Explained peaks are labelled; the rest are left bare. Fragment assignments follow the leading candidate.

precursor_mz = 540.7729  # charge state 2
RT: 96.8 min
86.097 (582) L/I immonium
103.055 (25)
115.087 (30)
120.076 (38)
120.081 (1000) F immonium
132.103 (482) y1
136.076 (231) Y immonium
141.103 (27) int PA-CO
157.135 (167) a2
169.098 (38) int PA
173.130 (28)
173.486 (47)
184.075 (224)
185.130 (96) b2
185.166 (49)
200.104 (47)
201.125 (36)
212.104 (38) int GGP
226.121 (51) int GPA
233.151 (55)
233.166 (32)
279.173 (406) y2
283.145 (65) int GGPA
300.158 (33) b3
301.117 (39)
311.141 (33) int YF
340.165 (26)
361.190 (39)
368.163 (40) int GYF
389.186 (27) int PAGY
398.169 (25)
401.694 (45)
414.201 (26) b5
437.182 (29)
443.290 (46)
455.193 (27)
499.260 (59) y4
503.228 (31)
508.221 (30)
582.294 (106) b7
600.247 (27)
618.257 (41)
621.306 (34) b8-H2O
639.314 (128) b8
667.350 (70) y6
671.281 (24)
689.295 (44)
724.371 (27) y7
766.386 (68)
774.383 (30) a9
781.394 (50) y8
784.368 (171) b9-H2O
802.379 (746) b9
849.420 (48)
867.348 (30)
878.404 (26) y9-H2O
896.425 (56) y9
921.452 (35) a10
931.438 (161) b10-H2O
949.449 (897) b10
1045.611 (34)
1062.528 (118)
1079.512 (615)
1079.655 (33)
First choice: ALDGGPAGYFL - 0.99
Modifications: none
Elemental formula: C51H73N11O15
Calculated mass: 1079.5288 Da
Explained intensity: 75%
Bond coverage: 8 of 10
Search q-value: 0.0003
Protein match: Nuclear factor of activated T-cells, cytoplasmic 1 (NFATC1, O95644)
Location: 92-102

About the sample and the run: Organism of origin: Homo sapiens. Sample details: run type: fraction series; strain: SK-N-MC expressing HLA-A*02:01; material: cells; health: Ewing sarcoma; treatment: untreated; extract: HLA class I peptides (bb7.2 immunoprecipitation); fraction: 1. The samples were not digested with a protease. Instrument for these spectra: Orbitrap Fusion.